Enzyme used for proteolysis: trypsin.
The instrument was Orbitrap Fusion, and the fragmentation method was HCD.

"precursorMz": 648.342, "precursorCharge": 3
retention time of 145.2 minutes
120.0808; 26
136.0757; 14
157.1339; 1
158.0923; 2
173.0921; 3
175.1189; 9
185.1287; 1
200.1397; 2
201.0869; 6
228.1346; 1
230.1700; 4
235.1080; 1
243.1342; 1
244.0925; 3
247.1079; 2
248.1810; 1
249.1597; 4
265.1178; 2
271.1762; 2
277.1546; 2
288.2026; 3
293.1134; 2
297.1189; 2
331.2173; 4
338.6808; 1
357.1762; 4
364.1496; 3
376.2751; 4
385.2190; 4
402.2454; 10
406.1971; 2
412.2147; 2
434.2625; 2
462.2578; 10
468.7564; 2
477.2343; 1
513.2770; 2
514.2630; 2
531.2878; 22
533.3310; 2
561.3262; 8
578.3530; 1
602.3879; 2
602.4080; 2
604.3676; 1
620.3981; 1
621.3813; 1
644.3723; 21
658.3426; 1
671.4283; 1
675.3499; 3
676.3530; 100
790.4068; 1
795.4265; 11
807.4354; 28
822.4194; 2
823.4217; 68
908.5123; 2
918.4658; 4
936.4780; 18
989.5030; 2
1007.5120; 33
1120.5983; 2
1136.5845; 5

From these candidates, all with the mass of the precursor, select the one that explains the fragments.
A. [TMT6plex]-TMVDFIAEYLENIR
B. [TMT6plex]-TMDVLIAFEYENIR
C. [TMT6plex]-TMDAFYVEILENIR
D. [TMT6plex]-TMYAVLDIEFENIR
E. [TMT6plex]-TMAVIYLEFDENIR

Candidate A: [TMT6plex]-TMVDFIAEYLENIR.

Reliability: secure, 99%
Ion assignments: {"F immonium": 120.0808, "Y immonium": 136.0757, "internal-IA-CO": 157.1339, "y1-NH3": 158.0923, "internal-AE-CO": 173.0921, "y1": 175.1189, "internal-IA": 185.1287, "internal-NI-CO": 200.1397, "internal-AE": 201.0869, "internal-NI": 228.1346, "tag ion": 230.1700, "internal-LE": 243.1342, "internal-EN": 244.0925, "internal-YL-CO": 249.1597, "internal-EY-CO": 265.1178, "y2-NH3": 271.1762, "internal-YL": 277.1546, "y2": 288.2026, "internal-EY": 293.1134, "b1": 331.2173, "internal-LEN": 357.1762, "internal-AEY": 364.1496, "y3-NH3": 385.2190, "y3": 402.2454, "internal-EYL": 406.1971, "a2": 434.2625, "b2": 462.2578, "internal-IAEY": 477.2343, "y4-H2O": 513.2770, "y4-NH3": 514.2630, "y4": 531.2878, "a3": 533.3310, "b3": 561.3262, "y5": 644.3723, "b4-H2O": 658.3426, "b4": 676.3530, "y6-NH3": 790.4068, "a5": 795.4265, "y6": 807.4354, "b5": 823.4217, "y7-H2O": 918.4658, "y7": 936.4780, "y8-H2O": 989.5030, "y8": 1007.5120, "y9": 1120.5983, "b8": 1136.5845}